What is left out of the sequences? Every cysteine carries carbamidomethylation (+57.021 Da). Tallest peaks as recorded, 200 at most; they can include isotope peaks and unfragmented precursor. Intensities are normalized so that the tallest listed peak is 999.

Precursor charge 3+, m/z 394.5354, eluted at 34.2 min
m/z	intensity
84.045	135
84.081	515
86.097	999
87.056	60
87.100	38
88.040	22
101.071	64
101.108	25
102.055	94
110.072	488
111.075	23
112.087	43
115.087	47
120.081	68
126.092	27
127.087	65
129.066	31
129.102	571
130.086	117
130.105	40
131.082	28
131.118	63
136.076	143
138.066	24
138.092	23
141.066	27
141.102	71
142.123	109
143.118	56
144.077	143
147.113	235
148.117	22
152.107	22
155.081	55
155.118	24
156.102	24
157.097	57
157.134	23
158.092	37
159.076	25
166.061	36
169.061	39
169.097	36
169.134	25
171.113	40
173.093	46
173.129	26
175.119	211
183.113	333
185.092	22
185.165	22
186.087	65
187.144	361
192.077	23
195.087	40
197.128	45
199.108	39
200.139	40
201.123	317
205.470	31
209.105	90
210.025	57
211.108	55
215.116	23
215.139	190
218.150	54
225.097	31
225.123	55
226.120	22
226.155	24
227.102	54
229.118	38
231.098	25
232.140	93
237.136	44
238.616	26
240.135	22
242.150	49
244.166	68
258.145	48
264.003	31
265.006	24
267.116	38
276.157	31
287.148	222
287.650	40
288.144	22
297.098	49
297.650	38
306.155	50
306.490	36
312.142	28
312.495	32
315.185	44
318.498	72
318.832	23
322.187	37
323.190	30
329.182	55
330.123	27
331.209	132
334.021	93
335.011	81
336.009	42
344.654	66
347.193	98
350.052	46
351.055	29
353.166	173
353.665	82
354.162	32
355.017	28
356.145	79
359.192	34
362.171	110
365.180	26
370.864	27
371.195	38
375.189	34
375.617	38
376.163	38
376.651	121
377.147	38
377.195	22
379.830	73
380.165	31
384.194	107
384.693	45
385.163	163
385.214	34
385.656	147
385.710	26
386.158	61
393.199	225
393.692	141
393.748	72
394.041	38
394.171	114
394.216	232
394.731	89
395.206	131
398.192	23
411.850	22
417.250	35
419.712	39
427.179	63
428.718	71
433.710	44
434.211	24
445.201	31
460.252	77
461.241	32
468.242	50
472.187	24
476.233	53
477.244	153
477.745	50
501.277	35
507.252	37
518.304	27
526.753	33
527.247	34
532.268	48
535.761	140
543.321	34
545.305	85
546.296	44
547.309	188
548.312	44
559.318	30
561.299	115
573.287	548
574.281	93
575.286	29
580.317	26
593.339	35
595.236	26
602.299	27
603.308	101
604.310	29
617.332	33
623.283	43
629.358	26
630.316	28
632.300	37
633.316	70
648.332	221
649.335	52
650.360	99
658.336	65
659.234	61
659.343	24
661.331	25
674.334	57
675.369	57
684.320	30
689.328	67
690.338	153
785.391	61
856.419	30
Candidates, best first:
* EVPAHSTEVGR, 0.99
PTMs: none | Formula: C49H80N16O18 | Mass error: +0.6 ppm | Explained intensity: 18% | Bond coverage: 9 of 10 | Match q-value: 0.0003 | Protein's organism: Homo sapiens | Observed mass: 1180.584 Da | Residues the ladder does not order: E1-V2
What each peak is: 175.119 [y1+], 232.140 [y2+], 331.209 [y3+], 460.252 [y4+], 561.299 [y5+], 648.332 [y6+], 785.391 [y7+], 428.718 [y8++], 477.244 [y9++], 318.498 [y9+++], 229.118 [b2+], 158.092 [y1-NH3+], 215.116 [y2-NH3+], 630.316 [y6-H2O+], 384.194 [y7-H2O++], 419.712 [y8-H2O++], 468.242 [y9-H2O++], 211.108 [b2-H2O+], 102.055 [a1+], 201.123 [a2+], 84.045 [imm(E-H2O)], 110.072 [imm(H)], 112.087 [imm(R-NH3)], 111.075 [imm(H) M+1], 318.832 [y9+++ M+1], 384.693 [y7-H2O++ M+1], 477.745 [y9++ M+1], 649.335 [y6+ M+1]

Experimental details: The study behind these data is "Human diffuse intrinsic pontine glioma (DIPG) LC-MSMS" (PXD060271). Source species: Homo sapiens. Digestion: trypsin. Acquisition details: instrument Q Exactive HF, fragmentation HCD.